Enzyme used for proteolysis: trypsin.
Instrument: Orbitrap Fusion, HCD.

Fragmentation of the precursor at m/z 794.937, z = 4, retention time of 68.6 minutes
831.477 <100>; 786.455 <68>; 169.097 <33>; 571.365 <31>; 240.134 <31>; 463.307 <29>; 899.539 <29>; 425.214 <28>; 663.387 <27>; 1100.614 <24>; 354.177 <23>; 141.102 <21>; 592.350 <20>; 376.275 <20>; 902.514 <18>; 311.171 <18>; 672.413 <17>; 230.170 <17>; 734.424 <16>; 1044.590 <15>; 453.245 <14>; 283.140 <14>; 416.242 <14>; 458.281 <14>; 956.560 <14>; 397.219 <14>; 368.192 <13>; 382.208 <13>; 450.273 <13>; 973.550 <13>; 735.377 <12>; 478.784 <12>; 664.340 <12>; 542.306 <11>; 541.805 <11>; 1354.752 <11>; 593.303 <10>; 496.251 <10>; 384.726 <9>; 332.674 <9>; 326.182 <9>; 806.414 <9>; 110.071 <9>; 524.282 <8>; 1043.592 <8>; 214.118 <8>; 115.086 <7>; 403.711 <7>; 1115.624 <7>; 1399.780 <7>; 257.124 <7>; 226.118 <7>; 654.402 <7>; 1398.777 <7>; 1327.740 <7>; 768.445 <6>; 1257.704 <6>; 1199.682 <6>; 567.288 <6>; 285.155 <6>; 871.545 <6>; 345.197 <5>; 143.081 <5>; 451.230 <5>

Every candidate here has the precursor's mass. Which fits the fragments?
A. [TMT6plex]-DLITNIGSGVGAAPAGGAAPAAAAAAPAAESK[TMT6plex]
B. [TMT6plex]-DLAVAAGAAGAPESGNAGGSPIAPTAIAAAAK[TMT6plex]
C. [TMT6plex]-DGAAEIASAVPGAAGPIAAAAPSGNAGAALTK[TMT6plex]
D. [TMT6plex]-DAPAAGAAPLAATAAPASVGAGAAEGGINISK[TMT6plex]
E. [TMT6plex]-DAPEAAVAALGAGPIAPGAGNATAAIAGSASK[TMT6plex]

Candidate A, [TMT6plex]-DLITNIGSGVGAAPAGGAAPAAAAAAPAAESK[TMT6plex].

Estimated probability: 0.99
Peaks accounted for: internal-AA-CO (115.086), internal-AP-CO (141.102), internal-AA (143.081), internal-AP (169.097), internal-GVG (214.118), internal-PAG (226.118), cleaved tag (230.170), internal-AAP (240.134), internal-AGGA (257.124), internal-PAGG (283.140), internal-NIG (285.155), internal-AAPA (311.171), b1 (345.197), internal-PAGGA (354.177), y1 (376.275), internal-PAAAA (382.208), y6 2+ (416.242), internal-PAGGAA (425.214), internal-PAAAAA (453.245), b2 (458.281), y2 (463.307), b3 (571.365), y3 (592.350), b4-H2O (654.402), y4 (663.387), b4 (672.413), y5 (734.424), b5-H2O (768.445), b5 (786.455), y6 (831.477), a6 (871.545), b6 (899.539), y7 (902.514), b7 (956.560), y8 (973.550), b8 (1043.592), y9 (1044.590), b9 (1100.614), y10 (1115.624), b10 (1199.682), y12 (1257.704), b12 (1327.740), y13 (1354.752), b13 (1398.777), b13 isotope (1399.780)